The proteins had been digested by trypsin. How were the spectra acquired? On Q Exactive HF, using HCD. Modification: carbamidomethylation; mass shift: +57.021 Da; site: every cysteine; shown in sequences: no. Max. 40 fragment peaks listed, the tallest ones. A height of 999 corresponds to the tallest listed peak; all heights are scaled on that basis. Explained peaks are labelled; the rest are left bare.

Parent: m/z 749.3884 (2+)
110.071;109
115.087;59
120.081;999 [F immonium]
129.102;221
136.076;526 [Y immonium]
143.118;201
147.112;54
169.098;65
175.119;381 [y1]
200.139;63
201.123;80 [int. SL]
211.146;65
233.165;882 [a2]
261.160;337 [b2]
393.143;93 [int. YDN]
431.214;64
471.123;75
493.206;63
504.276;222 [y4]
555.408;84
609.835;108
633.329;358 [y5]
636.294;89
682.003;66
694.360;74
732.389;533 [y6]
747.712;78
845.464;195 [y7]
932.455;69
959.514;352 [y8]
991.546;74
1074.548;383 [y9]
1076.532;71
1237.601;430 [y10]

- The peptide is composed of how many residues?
  Length: 12 residues.

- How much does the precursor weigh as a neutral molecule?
  Result 1496.762 Da; calc: (m/z − 1.00728) × 2.

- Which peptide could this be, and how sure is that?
  * FLYDNLVESLER	90%

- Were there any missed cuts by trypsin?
  Missed sites: 0.